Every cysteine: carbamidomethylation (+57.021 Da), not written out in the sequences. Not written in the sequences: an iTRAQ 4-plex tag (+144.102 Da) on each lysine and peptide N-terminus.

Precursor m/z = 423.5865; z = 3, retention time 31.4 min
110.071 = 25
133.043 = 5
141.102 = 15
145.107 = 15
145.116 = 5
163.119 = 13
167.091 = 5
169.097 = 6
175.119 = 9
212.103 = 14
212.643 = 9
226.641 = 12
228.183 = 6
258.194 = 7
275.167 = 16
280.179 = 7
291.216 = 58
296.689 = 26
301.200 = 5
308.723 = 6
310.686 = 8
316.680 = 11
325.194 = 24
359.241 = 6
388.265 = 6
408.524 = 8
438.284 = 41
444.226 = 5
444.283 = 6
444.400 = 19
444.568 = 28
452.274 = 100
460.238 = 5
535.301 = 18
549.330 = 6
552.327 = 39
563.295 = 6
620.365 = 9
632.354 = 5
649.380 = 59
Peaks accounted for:
452.27,b(3)
649.38,y(4)
291.22,y(1)
438.28,y(2)
552.33,y(3)
110.07,imm H
325.19,y(4)++
535.30,y(3)-NH3
275.17,b(4)++
141.10,PA-CO internal
212.10,PN internal
226.64,b(3)++
316.68,y(4)-NH3++
620.37,b(5)
310.69,b(5)++
258.19,b(1)
169.10,PA internal
549.33,b(4)
632.35,y(4)-NH3
Possible peptides:
- IGHPAPNFK (probable)
Modifications: only the fixed ones | Chemical formula: C54[13C]6H93N15[15N]2O13 | Calculated mass: 1267.7281 Da | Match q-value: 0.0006 | Protein's organism: Homo sapiens | Order not shown by the fragments: G2-H3

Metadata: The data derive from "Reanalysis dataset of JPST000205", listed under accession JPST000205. Sample species: Homo sapiens. Sample conditions: strain: HCT116; material: cells; health: colorectal cancer; itraq mix: metastatic clone (116, 117) vs non-metastatic parent clone (114, 115). Protease: trypsin. Measurements were performed with LTQ Orbitrap Velos as the instrument.